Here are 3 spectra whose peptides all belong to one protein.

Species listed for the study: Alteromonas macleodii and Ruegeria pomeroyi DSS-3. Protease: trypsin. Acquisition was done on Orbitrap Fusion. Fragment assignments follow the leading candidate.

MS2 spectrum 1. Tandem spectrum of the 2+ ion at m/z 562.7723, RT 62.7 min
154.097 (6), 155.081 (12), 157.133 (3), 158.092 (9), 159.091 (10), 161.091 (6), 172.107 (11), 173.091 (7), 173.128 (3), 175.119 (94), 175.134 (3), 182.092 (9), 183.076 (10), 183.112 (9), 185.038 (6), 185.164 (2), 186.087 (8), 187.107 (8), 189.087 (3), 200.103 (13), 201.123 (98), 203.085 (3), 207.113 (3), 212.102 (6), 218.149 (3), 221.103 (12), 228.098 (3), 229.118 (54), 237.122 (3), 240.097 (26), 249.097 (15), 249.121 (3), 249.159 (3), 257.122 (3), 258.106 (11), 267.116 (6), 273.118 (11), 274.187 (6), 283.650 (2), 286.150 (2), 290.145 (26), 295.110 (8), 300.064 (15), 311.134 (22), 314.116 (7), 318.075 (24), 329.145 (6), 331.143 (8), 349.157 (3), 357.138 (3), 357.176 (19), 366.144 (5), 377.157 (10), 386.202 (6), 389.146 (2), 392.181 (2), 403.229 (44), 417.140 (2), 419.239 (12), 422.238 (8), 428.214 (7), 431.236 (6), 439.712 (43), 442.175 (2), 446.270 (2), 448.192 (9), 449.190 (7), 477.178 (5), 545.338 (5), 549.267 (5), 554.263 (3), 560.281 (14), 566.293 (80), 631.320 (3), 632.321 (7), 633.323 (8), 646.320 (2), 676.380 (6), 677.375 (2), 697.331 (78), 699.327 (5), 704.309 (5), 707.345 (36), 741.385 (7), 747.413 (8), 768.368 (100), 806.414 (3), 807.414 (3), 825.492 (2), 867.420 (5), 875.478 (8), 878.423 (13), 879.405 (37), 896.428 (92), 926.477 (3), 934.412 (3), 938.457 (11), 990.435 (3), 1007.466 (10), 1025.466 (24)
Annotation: y1-NH3 158.092; QA-CO internal 172.107; y1 175.119; QA internal 200.103; a2 201.123; AM internal 203.085; b2 229.118; EQ-H2O internal 240.097; EQ internal 258.106; MY-CO internal 267.116; y2-NH3 273.118; y4++ 283.650; y2 290.145; MY internal 295.110; EQA-H2O internal 311.134; EQA internal 329.145; QAM internal 331.143; b3 357.176; AMY internal 366.144; y3-NH3 386.202; YLD internal 392.181; y3 403.229; b4 428.214; y7-H2O++ 439.712; y4-NH3 549.267; prec-NH3++ 554.263; y4 566.293; y5 697.331; b6-H2O 704.309; y6 768.368; y7-H2O 878.423; y7-NH3 879.405; y7 896.428; y8-H2O 1007.466; y8 1025.466
Top hit: VEQAMYLDR
Chance of being right: 0.99
Alternative assignments: none close

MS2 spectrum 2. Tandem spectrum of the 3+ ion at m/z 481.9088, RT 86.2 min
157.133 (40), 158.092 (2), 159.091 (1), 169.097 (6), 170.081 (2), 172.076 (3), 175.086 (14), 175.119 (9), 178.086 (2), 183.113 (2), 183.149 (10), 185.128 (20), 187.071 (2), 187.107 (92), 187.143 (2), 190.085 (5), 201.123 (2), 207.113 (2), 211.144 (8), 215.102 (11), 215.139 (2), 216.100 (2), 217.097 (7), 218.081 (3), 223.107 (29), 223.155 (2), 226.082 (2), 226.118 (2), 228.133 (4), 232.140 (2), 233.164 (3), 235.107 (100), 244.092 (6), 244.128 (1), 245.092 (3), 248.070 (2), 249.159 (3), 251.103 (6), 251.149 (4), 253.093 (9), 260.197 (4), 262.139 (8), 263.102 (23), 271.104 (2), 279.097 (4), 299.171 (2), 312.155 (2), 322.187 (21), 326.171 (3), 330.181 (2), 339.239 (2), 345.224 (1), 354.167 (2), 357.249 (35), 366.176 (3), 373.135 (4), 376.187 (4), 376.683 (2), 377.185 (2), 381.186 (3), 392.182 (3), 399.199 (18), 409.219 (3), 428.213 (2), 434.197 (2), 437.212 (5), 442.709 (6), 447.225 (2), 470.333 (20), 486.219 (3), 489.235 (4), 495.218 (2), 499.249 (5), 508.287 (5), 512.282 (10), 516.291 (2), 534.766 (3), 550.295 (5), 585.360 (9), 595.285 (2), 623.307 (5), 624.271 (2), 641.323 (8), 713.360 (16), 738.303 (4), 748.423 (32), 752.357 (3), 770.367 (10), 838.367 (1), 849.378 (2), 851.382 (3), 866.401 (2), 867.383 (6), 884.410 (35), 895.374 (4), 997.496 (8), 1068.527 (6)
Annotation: a2 235.107; y2-H2O 244.128; b2-H2O 245.092; y2 262.139; b2 263.102; AIN internal 299.171; LHD internal 366.176; NEE internal 373.135; b3 376.187; y6-H2O++ 376.683; y3-H2O 381.186; y3 399.199; AINE internal 428.213; y7-NH3++ 434.197; y7++ 442.709; b4 447.225; INEE internal 486.219; ELHD internal 495.218; y8++ 499.249; y4 512.282; y9++ 534.766; y5 641.323; y6-H2O 752.357; y6 770.367; y7-H2O 866.401; y7-NH3 867.383; y7 884.410; y8 997.496; y9 1068.527
Top hit: DFIAINEELHDK
Chance of being right: 0.99
Alternative assignments: none close
Looks chimeric with: DVYDLPIK (2+), giving b2 215.102; y2 260.197; y3 357.249; y4 470.333; y5 585.360; y6 748.423

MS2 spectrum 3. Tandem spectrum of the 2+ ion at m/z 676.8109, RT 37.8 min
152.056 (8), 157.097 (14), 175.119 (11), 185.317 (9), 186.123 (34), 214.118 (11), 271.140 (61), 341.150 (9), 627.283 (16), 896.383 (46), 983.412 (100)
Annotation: b2 157.097; y1 175.119; VN-CO internal 186.123; VN internal 214.118; b3 271.140; y5 627.283; y8 896.383; y9 983.412
Top hit: GVNVSGPDGEHER
Chance of being right: 0.99
Alternative assignments: none close

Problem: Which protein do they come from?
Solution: type I site-specific deoxyribonuclease (hsdR, Q5LPW4, Ruegeria pomeroyi).

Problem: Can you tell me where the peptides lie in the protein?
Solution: DFIAINEELHDK (96-107), GVNVSGPDGEHER (111-123), VEQAMYLDR (754-762).

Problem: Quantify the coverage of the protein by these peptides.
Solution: They cover 34 of 1127 residues (3%).